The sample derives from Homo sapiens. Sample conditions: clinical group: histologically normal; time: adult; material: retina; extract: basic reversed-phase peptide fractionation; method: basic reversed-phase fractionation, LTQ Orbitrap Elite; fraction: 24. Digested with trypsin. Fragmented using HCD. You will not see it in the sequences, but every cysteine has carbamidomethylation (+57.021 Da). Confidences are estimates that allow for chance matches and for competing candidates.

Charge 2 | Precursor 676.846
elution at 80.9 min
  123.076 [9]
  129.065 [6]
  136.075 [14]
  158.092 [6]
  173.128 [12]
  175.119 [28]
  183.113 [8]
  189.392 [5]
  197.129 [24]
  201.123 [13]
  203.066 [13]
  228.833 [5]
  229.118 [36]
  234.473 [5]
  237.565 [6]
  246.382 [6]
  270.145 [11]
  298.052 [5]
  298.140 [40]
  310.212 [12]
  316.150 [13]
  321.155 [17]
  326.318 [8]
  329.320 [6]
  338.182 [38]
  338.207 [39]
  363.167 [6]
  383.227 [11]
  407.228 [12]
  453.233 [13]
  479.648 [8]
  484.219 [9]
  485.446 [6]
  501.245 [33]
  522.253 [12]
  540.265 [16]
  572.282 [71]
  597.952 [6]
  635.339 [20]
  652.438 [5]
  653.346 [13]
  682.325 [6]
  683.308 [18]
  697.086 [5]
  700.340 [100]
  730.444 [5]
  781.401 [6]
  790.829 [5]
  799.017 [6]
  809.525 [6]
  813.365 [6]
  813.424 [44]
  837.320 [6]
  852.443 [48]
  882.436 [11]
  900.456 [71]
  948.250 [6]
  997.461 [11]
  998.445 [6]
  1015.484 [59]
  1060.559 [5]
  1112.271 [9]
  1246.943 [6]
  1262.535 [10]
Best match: [Gln->pyro-Glu]-QILDSLQAYYR - 0.99
Mods: cyclisation to pyroglutamate on the N-terminus
Formula: C62H93N15O19
Calculated mass: 1351.6772 Da
Source protein: Interphotoreceptor matrix proteoglycan 1 (IMPG1, Q17R60)
Organism: Homo sapiens
Measured neutral mass: 1351.677 Da
Labelled peaks:
  123.076 [9] none
  129.065 [6] none
  136.075 [14] Imm-Y
  158.092 [6] y1-NH3+
  173.128 [12] SL-CO internal
  175.119 [28] y1+
  183.113 [8] SL-H2O internal
  189.392 [5] none
  197.129 [24] a2+
  201.123 [13] SL internal
  203.066 [13] DS internal
  228.833 [5] none
  229.118 [36] LD internal
  234.473 [5] none
  237.565 [6] none
  246.382 [6] none
  270.145 [11] none
  298.052 [5] none
  298.140 [40] LDS-H2O internal
  310.212 [12] a3+
  316.150 [13] LDS internal
  321.155 [17] y2-NH3+
  326.318 [8] none
  329.320 [6] none
  338.182 [38] y2+
  338.207 [39] b3+
  363.167 [6] QAY internal
  383.227 [11] none
  407.228 [12] none
  453.233 [13] b4+
  479.648 [8] none
  484.219 [9] y3-NH3+
  485.446 [6] none
  501.245 [33] y3+
  522.253 [12] b5-H2O+
  540.265 [16] b5+
  572.282 [71] y4+
  597.952 [6] none
  635.339 [20] b6-H2O+
  652.438 [5] none
  653.346 [13] b6+
  682.325 [6] none
  683.308 [18] y5-NH3+
  697.086 [5] none
  700.340 [100] y5+
  730.444 [5] none
  781.401 [6] b7+
  790.829 [5] none
  799.017 [6] none
  809.525 [6] none
  813.365 [6] none
  813.424 [44] y6+
  837.320 [6] none
  852.443 [48] b8+
  882.436 [11] none
  900.456 [71] y7+
  948.250 [6] none
  997.461 [11] none
  998.445 [6] none
  1015.484 [59] y8+
  1060.559 [5] none
  1112.271 [9] none
  1246.943 [6] none
  1262.535 [10] none